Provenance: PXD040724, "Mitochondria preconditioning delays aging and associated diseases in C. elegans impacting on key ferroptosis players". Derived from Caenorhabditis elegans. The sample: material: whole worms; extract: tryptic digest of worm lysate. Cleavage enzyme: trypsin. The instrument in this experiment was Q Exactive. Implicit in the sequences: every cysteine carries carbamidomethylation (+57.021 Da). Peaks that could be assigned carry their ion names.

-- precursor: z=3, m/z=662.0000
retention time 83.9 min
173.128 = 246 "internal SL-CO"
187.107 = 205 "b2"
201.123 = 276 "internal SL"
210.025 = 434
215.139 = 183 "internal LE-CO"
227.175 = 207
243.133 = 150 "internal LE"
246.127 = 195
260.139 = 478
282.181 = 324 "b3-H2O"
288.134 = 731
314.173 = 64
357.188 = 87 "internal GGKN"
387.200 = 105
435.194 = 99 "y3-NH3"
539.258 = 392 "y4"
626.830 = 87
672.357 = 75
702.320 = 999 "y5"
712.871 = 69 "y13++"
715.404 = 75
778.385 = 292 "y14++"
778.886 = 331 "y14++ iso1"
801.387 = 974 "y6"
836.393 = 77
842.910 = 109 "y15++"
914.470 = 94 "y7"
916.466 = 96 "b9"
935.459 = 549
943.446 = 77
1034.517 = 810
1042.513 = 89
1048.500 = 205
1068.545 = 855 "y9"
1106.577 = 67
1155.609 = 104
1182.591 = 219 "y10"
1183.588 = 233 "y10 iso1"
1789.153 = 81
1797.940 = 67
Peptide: VSLEMGGKNPGIVYSNYR - very strong, 99%
Modified residues: none | Calculated mass: 1982.9884 Da | Protein: Aldehyde dehydrogenase domain-containing protein (alh-10, Q18822) | Protein positions: 270-287 | Protein's organism: Caenorhabditis elegans | Residues the ladder does not order: V1-S2, G6-K8, P10-G11, S15-R18